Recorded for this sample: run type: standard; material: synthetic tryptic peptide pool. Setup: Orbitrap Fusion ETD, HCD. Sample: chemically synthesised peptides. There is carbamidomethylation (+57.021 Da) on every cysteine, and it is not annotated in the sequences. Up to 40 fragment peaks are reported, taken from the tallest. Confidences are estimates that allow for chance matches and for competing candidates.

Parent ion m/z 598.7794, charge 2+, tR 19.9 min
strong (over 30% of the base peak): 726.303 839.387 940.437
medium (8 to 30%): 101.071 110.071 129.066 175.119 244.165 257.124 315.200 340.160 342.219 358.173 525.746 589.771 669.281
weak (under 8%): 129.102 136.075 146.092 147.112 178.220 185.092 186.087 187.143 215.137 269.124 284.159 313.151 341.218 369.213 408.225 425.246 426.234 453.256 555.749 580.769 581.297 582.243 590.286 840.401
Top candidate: AGQTLGSEYDR
Certainty: near certain, 99%
Calculated monoisotopic mass: 1195.5469 Da; Mass error: -2.2 ppm; Matched intensity: 72%; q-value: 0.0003; Observed mass: 1195.544 Da
Identified fragments:
175.119,y1
582.243,y4
669.281,y5
726.303,y6
839.387,y7
940.437,y8
129.066,b2
257.124,b3
358.173,b4
525.746,y9-H2O++
340.160,b4-H2O
101.071,a2
589.771,precursor-H2O++
186.087,internal-GQ
187.143,internal-TL-CO
215.137,internal-TL
136.075,imm. Y
840.401,y7 isotope